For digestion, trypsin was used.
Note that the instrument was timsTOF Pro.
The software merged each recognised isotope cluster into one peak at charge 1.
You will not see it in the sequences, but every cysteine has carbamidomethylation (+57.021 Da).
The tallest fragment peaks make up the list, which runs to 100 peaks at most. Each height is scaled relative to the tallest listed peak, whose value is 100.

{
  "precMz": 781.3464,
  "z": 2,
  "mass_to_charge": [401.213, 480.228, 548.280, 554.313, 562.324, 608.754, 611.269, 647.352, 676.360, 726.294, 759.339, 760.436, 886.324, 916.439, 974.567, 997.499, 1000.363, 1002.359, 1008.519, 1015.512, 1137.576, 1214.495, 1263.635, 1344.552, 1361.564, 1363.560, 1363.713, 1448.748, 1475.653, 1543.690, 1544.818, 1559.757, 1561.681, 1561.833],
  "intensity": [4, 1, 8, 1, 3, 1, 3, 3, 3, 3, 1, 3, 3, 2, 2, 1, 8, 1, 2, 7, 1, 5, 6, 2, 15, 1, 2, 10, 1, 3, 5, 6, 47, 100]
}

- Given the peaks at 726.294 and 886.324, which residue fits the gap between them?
  Difference 160.030, in line with cysteine (C) with carbamidomethylation (residue mass 160.031).

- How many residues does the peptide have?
  11 residues long.

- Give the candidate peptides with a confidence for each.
  SLFK[hydroxyisobutyryl]NCDMM[Oxidation]WK
Est. probability: 85%
Other possibilities: SLFK[hydroxyisobutyryl]NCDM[Oxidation]MWK (confidence 5%)

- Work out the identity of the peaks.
  480.228: y3, 562.324: b4, 611.269: y4, 676.360: b5, 726.294: y5, 886.324: y6, 1000.363: y7, 1214.495: y8, 1344.552: y9-NH3, 1361.564: y9, 1561.681: precursor

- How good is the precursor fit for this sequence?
  The deviation from the calculated m/z of 781.3460 is +0.5 ppm.

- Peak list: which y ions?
  y3, y4, y5, y6, y7, y8 and y9.

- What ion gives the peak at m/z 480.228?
  m/z 480.228 = y3; the last 3 residues (MWK), charge 1+.